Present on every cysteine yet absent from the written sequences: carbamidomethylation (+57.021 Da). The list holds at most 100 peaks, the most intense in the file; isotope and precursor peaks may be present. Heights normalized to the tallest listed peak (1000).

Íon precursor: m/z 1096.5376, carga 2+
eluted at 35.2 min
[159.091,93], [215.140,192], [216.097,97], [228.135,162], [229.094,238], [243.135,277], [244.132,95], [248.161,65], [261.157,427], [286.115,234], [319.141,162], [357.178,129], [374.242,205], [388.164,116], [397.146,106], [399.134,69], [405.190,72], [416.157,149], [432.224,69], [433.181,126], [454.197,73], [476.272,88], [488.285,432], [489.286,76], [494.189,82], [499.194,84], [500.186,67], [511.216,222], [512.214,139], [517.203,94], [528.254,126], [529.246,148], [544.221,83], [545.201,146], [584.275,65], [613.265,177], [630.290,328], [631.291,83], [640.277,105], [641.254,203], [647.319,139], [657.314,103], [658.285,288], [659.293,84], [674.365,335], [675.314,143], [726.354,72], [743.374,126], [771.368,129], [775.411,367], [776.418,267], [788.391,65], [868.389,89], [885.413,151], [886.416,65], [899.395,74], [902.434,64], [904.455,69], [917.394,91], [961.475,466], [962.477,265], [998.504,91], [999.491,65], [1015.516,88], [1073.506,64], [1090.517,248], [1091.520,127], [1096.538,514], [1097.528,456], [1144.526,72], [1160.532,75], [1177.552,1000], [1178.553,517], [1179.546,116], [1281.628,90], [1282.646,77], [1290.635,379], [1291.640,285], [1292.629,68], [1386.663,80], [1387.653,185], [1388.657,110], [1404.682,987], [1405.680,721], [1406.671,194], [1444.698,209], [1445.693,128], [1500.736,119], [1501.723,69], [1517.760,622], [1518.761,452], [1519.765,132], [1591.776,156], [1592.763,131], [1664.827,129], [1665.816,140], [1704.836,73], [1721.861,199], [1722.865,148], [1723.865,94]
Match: LENNGFINLSEGETWNLNK [0.99]
PTMs: none | Molecular formula: C96H146N26O33 | Precursor mass error: +2.8 ppm | Intensity explained: 74% | Order not shown by the fragments: L1-E2, N18-K19
Fragment annotation: W immonium = 159.091 | a2 = 215.140 | internal IN = 228.135 | internal NN = 229.094 | b2 = 243.135 | y2-NH3 = 244.132 | y2 = 261.157 | internal NNG = 286.115 | internal NGF = 319.141 | b3 = 357.178 | y3 = 374.242 | internal NGFI = 432.224 | b4-NH3 = 454.197 | y4 = 488.285 | y4 M+1 = 489.286 | b5-NH3 = 511.216 | b5-NH3 M+1 = 512.214 | internal WNLN = 528.254 | a6 = 647.319 | b6-NH3 = 658.285 | b6-NH3 M+1 = 659.293 | y5 = 674.365 | b6 = 675.314 | b7-NH3 = 771.368 | y6 = 775.411 | y6 M+1 = 776.418 | b7 = 788.391 | b8-NH3 = 885.413 | b8-NH3 M+1 = 886.416 | b8 = 902.434 | y7 = 904.455 | y8 = 961.475 | y8 M+1 = 962.477 | b9-NH3 = 998.504 | b9 = 1015.516 | y9-NH3 = 1073.506 | y9 = 1090.517 | y9 M+1 = 1091.520 | precursor^2 = 1096.538 | y10-NH3 = 1160.532 | y10 = 1177.552 | y10 M+1 = 1178.553 | y11 = 1290.635 | y11 M+1 = 1291.640 | y12-H2O = 1386.663 | y12-NH3 = 1387.653 | y12-NH3 M+1 = 1388.657 | y12 = 1404.682 | y12 M+1 = 1405.680 | y12 M+2 = 1406.671 | y13-NH3 = 1500.736 | y13 = 1517.760 | y13 M+1 = 1518.761 | y13 M+2 = 1519.765 | y14 = 1664.827 | y15-NH3 = 1704.836 | y15 = 1721.861 | y15 M+1 = 1722.865 | y15 M+2 = 1723.865

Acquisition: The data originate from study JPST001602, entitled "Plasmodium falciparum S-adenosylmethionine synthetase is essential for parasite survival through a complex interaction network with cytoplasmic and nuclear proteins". Conditions of this sample: organism: Plasmodium falciparum; strain: NF54; extract: streptavidin pull-down of biotinylated proteins; method: nanoLC-MS/MS Orbitrap Exploris 480 DDA positive mode. Digest: trypsin. Precursors were fragmented using HCD.